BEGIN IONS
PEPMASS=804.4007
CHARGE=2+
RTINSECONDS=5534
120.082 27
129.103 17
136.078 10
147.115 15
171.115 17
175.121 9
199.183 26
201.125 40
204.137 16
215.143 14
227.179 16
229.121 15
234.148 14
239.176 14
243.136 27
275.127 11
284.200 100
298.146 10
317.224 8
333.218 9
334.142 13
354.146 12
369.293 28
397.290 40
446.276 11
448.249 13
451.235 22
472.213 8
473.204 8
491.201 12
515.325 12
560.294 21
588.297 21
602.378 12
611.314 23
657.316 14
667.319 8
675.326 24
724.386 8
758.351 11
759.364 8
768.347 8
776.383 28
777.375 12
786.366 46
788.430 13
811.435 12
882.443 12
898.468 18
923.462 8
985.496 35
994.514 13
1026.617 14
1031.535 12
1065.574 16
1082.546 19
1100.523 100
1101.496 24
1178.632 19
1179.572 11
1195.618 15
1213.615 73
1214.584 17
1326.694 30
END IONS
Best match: DINSFDQWGVELGK
Confidence: fair
Precursor neutral mass: 1606.787 Da
Annotation: {"y1 +K": 147.115, "y2 +G": 204.137, "y3 +L": 317.224, "y9": 1031.535, "b2 +DI": 229.121, "y1-H2O": 129.103, "a2": 201.125, "Imm-F": 120.082}

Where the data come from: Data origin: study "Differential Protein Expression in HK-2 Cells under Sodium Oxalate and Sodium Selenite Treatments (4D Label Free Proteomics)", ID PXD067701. Sample from Homo sapiens. Sample conditions: strain: HK-2; material: cells. The protease used was trypsin. The peptide ions were fragmented by HCD; the mass spectrometer was Q Exactive.